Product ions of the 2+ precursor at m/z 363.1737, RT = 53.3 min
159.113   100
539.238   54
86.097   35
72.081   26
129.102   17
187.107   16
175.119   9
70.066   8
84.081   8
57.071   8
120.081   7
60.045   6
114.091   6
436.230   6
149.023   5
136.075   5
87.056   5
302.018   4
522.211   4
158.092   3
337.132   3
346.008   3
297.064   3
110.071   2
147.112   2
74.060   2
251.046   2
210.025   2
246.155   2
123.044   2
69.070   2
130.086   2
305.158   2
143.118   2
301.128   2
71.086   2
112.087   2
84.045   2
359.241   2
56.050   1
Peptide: SVCGGFR
Match confidence: 80%
Neutral mass: 724.333 Da
Fragment annotation:
159.113   100 a2
539.238   54 y5
86.097   35 ?
72.081   26 immonium V
129.102   17 ?
187.107   16 b2
175.119   9 y1
70.066   8 ?
84.081   8 ?
57.071   8 ?
120.081   7 immonium F
60.045   6 a1
114.091   6 ?
436.230   6 y4
149.023   5 ?
136.075   5 ?
87.056   5 ?
302.018   4 ?
522.211   4 y5-17
158.092   3 y1-17
337.132   3 ?
346.008   3 ?
297.064   3 ?
110.071   2 ?
147.112   2 ?
74.060   2 ?
251.046   2 ?
210.025   2 ?
246.155   2 ?
123.044   2 ?
69.070   2 ?
130.086   2 ?
305.158   2 y2-17
143.118   2 ?
301.128   2 ?
71.086   2 ?
112.087   2 immonium R-17
84.045   2 ?
359.241   2 ?
56.050   1 ?

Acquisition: Organisms in this study: Homo sapiens and Mus musculus. Digestion was done with trypsin. The data come from Q Exactive.